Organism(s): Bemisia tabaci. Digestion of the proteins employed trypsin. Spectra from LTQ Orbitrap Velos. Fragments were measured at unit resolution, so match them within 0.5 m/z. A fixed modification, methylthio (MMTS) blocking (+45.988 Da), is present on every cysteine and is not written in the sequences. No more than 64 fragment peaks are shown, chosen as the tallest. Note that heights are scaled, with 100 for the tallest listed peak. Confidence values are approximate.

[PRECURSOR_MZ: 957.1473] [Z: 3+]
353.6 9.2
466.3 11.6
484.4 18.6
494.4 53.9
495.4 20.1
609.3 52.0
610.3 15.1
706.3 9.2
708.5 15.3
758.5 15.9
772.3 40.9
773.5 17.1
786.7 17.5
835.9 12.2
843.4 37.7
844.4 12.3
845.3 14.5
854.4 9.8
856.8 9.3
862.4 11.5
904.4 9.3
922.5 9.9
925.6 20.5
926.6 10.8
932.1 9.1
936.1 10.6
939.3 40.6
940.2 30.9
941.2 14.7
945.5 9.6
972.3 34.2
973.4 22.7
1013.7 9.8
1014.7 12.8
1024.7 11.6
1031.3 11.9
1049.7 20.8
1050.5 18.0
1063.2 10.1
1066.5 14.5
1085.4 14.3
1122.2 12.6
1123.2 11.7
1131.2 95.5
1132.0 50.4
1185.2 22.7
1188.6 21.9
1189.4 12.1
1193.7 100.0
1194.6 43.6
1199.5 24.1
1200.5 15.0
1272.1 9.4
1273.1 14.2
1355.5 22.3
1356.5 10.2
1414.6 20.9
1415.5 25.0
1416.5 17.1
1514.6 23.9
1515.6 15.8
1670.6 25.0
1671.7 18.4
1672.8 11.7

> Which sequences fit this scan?
VIISAPSADAPM[+15.9949]FVVGVNLEAYDPSYK
Estimated probability: 0.99

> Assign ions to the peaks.
1193.7: y22++ | 1131.2: b22++ | 494.4: y4+ | 609.3: y5+ | 772.3: y6+ | 843.4: y7+ | 972.3: y8+ | 1199.5: y10+ | 1514.6: b15+ | 973.4: y8+ 13C | 1355.5: y12+ | 1188.6: b23++ | 1049.7: b21++ | 925.6: b10+ | 495.4: y4+ 13C | 484.4: b5+ | 786.7: b16++ | 773.5: y6+ 13C | 1515.6: b15+ 13C | 708.5: b14++ | 610.3: y5+ 13C | 1200.5: y10+ 13C | 1066.5: y19++ | 1085.4: y9+ | 1273.1: y24++ | 1122.2: b22-H2O++ | 844.4: y7+ 13C | 835.9: b17++ | 466.3: b5-H2O+ | 926.6: b10+ 13C | 1356.5: y12+ 13C | 854.4: b9+

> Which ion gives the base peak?
Peak m/z 1193.7 -> y22++: the last 22 residues (PSADAPMFVVGVNLEAYDPSYK), charge 2+.